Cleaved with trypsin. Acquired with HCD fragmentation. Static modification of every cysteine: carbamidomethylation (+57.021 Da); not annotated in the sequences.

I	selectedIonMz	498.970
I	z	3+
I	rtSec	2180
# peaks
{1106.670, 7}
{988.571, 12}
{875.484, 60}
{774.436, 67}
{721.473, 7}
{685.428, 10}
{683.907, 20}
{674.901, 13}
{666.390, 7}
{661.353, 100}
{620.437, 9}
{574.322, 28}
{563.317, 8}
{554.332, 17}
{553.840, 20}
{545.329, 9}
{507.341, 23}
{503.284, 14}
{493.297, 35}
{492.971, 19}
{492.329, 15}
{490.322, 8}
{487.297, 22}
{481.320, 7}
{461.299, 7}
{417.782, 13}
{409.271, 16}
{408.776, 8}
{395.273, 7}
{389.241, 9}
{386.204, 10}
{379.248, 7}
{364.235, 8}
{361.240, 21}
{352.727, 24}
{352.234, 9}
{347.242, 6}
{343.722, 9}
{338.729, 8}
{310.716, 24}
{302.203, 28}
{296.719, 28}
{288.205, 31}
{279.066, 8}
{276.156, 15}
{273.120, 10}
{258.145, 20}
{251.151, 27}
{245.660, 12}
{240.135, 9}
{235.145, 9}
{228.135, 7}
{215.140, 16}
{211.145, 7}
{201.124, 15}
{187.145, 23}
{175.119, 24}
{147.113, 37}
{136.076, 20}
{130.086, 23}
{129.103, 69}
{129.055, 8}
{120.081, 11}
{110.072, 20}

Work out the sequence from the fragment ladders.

Converting the precursor at m/z 498.970 (3+) to neutral mass gives 1493.888 Da.

Beginning at water plus a proton (19.018), read the y ions from the C-terminus:
y1 147.113: +128.095 = K
y2 276.156: +129.043 = E
y3 389.241: +113.085 = L/I
y4 503.284: +114.043 = N
y5 574.322: +71.038 = A
y6 661.353: +87.031 = S
y7 774.436: +113.083 = L/I
y8 875.484: +101.048 = T
y9 988.571: +113.087 = L/I
Going from the last y ion to the whole peptide (MH+): 506.32 = a stretch that the mass alone does not identify

The b series is read from the N-terminus and starts from a proton (1.007):
b 507.341: +506.334 = a stretch that the mass alone does not identify
b 721.473: +214.132 = a mass that would fit L/I + T
b 1106.670: +385.197 = a stretch that the mass alone does not identify
Whole peptide (MH+, less water) minus the last b ion: 370.21 = a stretch that the mass alone does not identify

Sequence with mass gaps: <gap 506.334>LTLSANLEK. Mass does not tell L from I, so L stands for either.

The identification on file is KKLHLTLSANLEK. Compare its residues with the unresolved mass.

506.334 = KKLH (calculated 506.333)
The whole peptide comes to 1493.893 Da, against 1493.888 measured.

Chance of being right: 0.99
Peaks accounted for:
mz,ion
147.113,y_1+
276.156,y_2+
389.241,y_3+
503.284,y_4+
574.322,y_5+
661.353,y_6+
774.436,y_7+
875.484,y_8+
988.571,y_9+
563.317,y_10++
683.907,y_12++
129.103,b_2++
507.341,b_4+
310.716,b_5++
721.473,b_6+
361.240,b_6++
417.782,b_7++
461.299,b_8++
1106.670,b_10+
553.840,b_10++
674.901,b_12++
130.086,y_1-NH3+
258.145,y_2-H2O+
245.660,b_4-NH3++
302.203,b_5-NH3++
352.234,b_6-H2O++
352.727,b_6-NH3++
408.776,b_7-H2O++
409.271,b_7-NH3++
545.329,b_10-NH3++
666.390,b_12-NH3++
492.971,precursor-H2O+++
493.297,precursor-NH3+++
187.145,int LT-CO
201.124,int LS
215.140,int LT
228.135,int NL
251.151,int LH
273.120,int SAN
364.235,int LHL
379.248,int KLH
386.204,int LSAN
492.329,int KLHL
110.072,Imm-H